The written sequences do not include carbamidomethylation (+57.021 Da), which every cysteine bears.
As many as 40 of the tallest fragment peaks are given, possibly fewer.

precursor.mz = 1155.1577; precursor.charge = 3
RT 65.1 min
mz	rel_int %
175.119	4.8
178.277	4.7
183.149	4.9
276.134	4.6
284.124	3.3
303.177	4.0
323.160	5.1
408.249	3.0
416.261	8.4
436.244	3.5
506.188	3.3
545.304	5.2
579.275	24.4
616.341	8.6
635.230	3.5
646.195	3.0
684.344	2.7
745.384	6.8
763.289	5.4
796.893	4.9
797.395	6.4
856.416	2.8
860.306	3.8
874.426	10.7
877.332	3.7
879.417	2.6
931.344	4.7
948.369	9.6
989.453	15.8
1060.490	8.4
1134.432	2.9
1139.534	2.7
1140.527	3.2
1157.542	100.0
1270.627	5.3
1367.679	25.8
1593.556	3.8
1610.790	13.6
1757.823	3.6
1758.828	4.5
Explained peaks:
175.119	y1
276.134	int. FQ
284.124	int. PAD
303.177	y2
416.261	y3
506.188	int. FQDD
545.304	y4
579.275	y10++
616.341	y5
684.344	y12++
745.384	y6
856.416	y7-H2O
874.426	y7
989.453	y8
1060.490	y9
1139.534	y10-H2O
1157.542	y10
1270.627	y11
1367.679	y12
Proposed peptide: RFQDDEQNAGEDDNDIM(ox)SPLPADEEAELQR
Confidence in the match: 0.90
Other contenders: none in contention
Formula: C140H215N41O60S | Calculated monoisotopic mass: 3462.4754 Da | Error: -7.0 ppm | Matched intensity: 71% | Bonds covered: 12 of 29 | Precursor neutral mass: 3462.451 Da | Termini: one end was not made by the enzyme

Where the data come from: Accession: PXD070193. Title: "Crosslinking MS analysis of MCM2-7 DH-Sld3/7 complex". Sample source (organism): Saccharomyces cerevisiae. Sample conditions: run type: fraction series; material: purified MCM2-7 double hexamer-Sld3/Sld7 protein complex; treatment: BS3 crosslinking; dose: 5 mM BS3; extract: tryptic peptides, size exclusion enriched crosslinked peptides; fraction: SEC fraction 7. The proteins underwent trypsin digestion. Instrument: Orbitrap Fusion Lumos.